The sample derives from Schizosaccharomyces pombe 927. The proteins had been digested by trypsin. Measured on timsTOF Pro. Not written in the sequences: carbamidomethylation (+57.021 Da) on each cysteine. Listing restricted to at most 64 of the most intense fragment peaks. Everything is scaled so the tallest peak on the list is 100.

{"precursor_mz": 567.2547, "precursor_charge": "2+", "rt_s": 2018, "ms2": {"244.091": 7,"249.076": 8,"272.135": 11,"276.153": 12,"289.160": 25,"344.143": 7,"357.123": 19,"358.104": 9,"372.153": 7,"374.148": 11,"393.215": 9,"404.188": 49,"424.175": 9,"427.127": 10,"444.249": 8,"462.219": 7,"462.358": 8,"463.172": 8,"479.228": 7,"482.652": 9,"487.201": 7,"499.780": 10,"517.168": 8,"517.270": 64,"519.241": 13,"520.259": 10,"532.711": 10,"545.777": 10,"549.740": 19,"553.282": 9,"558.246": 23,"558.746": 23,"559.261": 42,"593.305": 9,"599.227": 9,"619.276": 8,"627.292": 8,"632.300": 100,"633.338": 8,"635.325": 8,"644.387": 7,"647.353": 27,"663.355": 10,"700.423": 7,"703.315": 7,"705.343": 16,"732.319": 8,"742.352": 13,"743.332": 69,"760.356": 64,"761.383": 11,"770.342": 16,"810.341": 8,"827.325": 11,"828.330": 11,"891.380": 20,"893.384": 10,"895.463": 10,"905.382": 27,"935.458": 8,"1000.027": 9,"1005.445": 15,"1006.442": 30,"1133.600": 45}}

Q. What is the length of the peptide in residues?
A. A total of 9 residues.

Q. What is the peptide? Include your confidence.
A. QNMQDLDNR, 99%

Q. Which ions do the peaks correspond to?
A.
ion	m/z
QD internal	244.091
y2-NH3	272.135
y2	289.160
DLD internal	344.143
b3-NH3	357.123
b3	374.148
y3	404.188
y4	517.270
precursor-H2O 2+	558.246
precursor-NH3 2+	558.746
b5-H2O	599.227
y5	632.300
y6-H2O	742.352
y6-NH3	743.332
y6	760.356
b7-H2O	827.325
b7-NH3	828.330
y8	1005.445